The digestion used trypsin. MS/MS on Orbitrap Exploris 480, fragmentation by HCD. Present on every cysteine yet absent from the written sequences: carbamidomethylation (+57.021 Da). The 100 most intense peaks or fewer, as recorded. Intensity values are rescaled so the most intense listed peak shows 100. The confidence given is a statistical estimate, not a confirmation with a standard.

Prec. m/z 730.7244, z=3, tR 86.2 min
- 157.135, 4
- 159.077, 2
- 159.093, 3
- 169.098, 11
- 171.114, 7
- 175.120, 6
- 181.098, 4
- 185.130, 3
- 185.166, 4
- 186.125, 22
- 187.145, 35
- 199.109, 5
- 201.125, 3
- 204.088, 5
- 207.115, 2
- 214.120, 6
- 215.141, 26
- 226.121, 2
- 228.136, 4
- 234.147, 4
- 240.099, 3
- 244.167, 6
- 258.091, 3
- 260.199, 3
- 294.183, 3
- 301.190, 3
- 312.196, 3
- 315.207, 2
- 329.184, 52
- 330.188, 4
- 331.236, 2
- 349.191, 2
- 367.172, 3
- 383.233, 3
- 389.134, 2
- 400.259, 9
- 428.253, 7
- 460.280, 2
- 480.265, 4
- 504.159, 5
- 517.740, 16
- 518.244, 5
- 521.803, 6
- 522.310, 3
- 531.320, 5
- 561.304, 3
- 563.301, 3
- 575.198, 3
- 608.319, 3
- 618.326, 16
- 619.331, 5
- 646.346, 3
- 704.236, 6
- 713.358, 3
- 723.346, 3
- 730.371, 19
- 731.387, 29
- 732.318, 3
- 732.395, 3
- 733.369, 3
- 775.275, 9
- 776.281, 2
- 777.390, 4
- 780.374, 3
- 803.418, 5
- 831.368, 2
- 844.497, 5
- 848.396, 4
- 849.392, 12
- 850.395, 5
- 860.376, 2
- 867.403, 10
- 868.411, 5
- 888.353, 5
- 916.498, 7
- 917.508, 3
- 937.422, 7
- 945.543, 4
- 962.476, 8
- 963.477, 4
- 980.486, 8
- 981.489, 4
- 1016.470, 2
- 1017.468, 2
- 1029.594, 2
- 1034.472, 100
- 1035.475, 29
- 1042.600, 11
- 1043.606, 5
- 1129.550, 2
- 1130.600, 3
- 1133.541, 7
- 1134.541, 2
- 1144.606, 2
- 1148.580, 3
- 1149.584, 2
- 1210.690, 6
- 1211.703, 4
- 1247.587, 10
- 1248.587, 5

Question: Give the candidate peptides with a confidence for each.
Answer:
1. TAHGIQDGSIPAPTLLGGGNVSK (99%)

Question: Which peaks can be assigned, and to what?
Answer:
mz,ion
234.147,y2
561.304,y6
618.326,y7
844.497,y9
945.543,y10
1042.600,y11
521.803,y11^2+
1210.690,y13
367.172,b4
480.265,b5
608.319,b6
723.346,b7
780.374,b8
867.403,b9
980.486,b10
1148.580,b12
315.207,y3-H2O
849.392,b9-H2O
962.476,b10-H2O
619.331,y7 iso1
850.395,b9-H2O iso1
868.411,b9 iso1
963.477,b10-H2O iso1
981.489,b10 iso1
1043.606,y11 iso1
1149.584,b12 iso1
1211.703,y13 iso1